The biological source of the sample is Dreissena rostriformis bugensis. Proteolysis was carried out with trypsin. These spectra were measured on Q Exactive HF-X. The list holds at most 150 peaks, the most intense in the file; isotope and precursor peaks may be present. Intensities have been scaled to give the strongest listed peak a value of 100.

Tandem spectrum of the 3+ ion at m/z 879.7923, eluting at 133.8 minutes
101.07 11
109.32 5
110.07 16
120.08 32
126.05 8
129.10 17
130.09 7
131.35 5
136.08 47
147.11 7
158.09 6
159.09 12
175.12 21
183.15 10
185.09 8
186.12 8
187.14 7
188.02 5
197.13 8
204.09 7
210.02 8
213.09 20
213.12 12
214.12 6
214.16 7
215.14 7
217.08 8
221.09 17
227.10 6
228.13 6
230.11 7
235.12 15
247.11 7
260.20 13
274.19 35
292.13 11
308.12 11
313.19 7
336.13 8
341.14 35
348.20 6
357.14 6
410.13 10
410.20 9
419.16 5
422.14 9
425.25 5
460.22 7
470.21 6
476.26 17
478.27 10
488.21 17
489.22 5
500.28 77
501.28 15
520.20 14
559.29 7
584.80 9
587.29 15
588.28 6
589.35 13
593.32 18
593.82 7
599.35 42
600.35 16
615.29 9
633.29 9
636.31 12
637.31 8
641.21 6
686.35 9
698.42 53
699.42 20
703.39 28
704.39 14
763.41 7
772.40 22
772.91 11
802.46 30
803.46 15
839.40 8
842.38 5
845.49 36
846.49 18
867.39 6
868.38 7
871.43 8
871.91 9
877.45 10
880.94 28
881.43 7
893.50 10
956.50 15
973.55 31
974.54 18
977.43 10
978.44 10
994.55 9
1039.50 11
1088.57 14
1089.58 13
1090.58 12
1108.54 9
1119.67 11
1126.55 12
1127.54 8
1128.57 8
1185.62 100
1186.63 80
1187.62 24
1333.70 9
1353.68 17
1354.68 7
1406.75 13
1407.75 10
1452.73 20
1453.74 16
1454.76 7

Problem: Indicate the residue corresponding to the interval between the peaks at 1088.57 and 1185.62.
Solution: Gap of 97.05 observed, consistent with residue mass 97.05 for proline (P).

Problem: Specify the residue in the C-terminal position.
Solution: Arginine, written R.

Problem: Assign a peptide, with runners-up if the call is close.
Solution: YGSETIPHLQINVPDQFVVPEVR
Reliability: 0.99

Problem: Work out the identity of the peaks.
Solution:
| m/z | ion |
|---|---|
| 101.07 | imm Q |
| 110.07 | imm H |
| 120.08 | imm F |
| 136.08 | imm Y |
| 158.09 | y1-NH3 |
| 175.12 | y1 |
| 185.09 | int PD-CO |
| 186.12 | int NV-CO |
| 187.14 | int TI-CO |
| 197.13 | int VP |
| 213.09 | int PD |
| 214.12 | int NV |
| 215.14 | int TI |
| 221.09 | b2 |
| 227.10 | int PE |
| 228.13 | int IN |
| 235.12 | int PH |
| 274.19 | y2 |
| 308.12 | b3 |
| 341.14 | int PDQ |
| 348.20 | int IPH |
| 419.16 | b4-H2O |
| 476.26 | int PHLQ |
| 478.27 | y8-H2O 2+ |
| 488.21 | int PDQF |
| 489.22 | int PDQF 13C |
| 500.28 | y4 |
| 501.28 | y4 13C |
| 520.20 | b5-H2O |
| 584.80 | y10-NH3 2+ |
| 587.29 | int PDQFV |
| 589.35 | int PHLQI |
| 593.32 | y10 2+ |
| 593.82 | y10 2+ 13C |
| 599.35 | y5 |
| 600.35 | y5 13C |
| 633.29 | b6-H2O |
| 686.35 | int PDQFVV |
| 698.42 | y6 |
| 699.42 | y6 13C |
| 703.39 | int PHLQIN |
| 704.39 | int PHLQIN 13C |
| 845.49 | y7 |
| 846.49 | y7 13C |
| 973.55 | y8 |
| 974.54 | y8 13C |
| 1088.57 | y9 |
| 1089.58 | y9 13C |
| 1090.58 | y9 13C2 |
| 1108.54 | b10-H2O |
| 1126.55 | b10 |
| 1185.62 | y10 |
| 1186.63 | y10 13C |
| 1353.68 | b12 |
| 1354.68 | b12 13C |
| 1452.73 | b13 |
| 1453.74 | b13 13C |
Further peaks fit a co-eluting peptide: DTHGDDLLSAAFTGVLK (2+), giving y1 147.11, b2 217.08, y2 260.20, b8 867.39, y9 893.50, y11 1119.67, y14 1406.75